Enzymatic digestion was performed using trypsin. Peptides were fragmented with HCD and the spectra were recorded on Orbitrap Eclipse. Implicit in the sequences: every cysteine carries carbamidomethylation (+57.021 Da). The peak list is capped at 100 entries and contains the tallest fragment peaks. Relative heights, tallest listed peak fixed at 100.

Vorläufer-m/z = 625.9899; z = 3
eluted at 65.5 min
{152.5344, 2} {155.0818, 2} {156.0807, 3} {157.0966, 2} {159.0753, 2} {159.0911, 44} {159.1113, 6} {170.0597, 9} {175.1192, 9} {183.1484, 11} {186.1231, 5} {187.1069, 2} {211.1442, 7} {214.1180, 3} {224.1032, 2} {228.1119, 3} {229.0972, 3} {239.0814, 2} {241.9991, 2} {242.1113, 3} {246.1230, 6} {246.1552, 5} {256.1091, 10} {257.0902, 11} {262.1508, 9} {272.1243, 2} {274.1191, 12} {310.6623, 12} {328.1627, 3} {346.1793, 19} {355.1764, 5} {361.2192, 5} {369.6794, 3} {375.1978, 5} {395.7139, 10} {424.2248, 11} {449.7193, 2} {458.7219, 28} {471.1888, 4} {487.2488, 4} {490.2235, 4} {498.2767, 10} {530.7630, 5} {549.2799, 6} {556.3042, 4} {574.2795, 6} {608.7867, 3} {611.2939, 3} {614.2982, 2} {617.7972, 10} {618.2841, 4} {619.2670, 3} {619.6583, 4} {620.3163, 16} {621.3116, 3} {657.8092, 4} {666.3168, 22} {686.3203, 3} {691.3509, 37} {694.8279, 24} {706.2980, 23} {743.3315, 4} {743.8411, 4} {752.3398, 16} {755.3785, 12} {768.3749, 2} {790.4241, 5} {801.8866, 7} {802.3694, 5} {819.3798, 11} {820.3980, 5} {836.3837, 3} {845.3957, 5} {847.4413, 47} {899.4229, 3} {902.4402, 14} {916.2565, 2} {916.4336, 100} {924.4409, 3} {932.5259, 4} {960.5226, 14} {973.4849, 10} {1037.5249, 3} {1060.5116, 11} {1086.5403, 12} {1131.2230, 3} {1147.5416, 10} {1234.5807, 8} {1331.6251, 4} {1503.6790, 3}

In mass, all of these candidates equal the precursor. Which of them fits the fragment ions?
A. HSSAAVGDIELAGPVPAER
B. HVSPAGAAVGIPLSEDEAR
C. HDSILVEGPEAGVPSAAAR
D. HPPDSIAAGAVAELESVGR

The answer is B. The counts of b and y ions that match are 2 for A, 20 for B, 2 for C and 2 for D.

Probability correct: 0.99
Ions assigned: internal VG = 157.0966 | internal VS-CO = 159.1113 | y1 = 175.1192 | internal IP-CO = 183.1484 | internal VS = 187.1069 | internal IP = 211.1442 | y2 = 246.1552 | b7²⁺ = 310.6623 | b8²⁺ = 346.1793 | y3 = 375.1978 | b9²⁺ = 395.7139 | b10²⁺ = 424.2248 | y8-H2O²⁺ = 449.7193 | y8²⁺ = 458.7219 | y4 = 490.2235 | b6 = 549.2799 | y5 = 619.2670 | b7 = 620.3163 | b8 = 691.3509 | y6 = 706.2980 | b9 = 790.4241 | y7 = 819.3798 | b10 = 847.4413 | y8 = 916.4336 | a11 = 932.5259 | b11 = 960.5226 | y10 = 1086.5403
Apparently also in the isolation window: WSVDGPSSSAFQEHVSR (3+), giving y2 = 262.1508 | b2 = 274.1191 | y3 = 361.2192 | y4 = 498.2767 | y6 = 755.3785 | y7 = 902.4402 | y8 = 973.4849 | y9 = 1060.5116 | y10 = 1147.5416 | y11 = 1234.5807 | y12 = 1331.6251 | y14 = 1503.6790